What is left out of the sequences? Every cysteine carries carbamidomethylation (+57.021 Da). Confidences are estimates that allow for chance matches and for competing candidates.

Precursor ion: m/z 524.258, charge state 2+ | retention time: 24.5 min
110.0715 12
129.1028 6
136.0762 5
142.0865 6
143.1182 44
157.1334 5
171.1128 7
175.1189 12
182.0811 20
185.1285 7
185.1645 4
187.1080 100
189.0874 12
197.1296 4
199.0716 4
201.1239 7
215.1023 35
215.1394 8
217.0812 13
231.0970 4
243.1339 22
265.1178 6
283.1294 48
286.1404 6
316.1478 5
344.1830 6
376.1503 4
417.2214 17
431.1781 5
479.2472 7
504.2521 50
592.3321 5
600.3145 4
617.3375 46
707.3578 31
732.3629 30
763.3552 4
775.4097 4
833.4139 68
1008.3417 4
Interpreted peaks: 175.1189 (y1 +R) | 417.2214 (y4 +GGQ) | 504.2521 (y5 +S) | 617.3375 (y6 +L) | 732.3629 (y7 +D) | 833.4139 (y8 +T) | 215.1023 (b2 +DV) | 316.1478 (b3 +T) | 431.1781 (b4 +D) | 600.3145 (y6-NH3) | 187.1080 (a2) | 189.0874 (int(TD-CO)) | 199.0716 (int(TD-H2O)) | 201.1239 (int(VT)) | 217.0812 (int(TD))
Rank 1: DVTDLSGGQR (prob. 99%)
Chemical formula: C41H70N14O18
Calculated mass: 1046.4993 Da
Explained intensity: 59%
Bonds covered: 6 of 9
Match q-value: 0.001
Order not shown by the fragments: D1-V2, G7-Q9

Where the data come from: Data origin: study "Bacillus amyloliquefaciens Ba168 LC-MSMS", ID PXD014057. The sample originates from Bacillus amyloliquefaciens. Sample conditions: strain: Ba168 (CGMCC 6462); material: culture supernatant proteins; medium: inorganic nitrogen medium (glucose, ammonium sulfate); time: 72 h; extract: ammonium sulfate precipitate, tryptic digest. The protein sample was treated with trypsin for digestion. Measured on Q Exactive.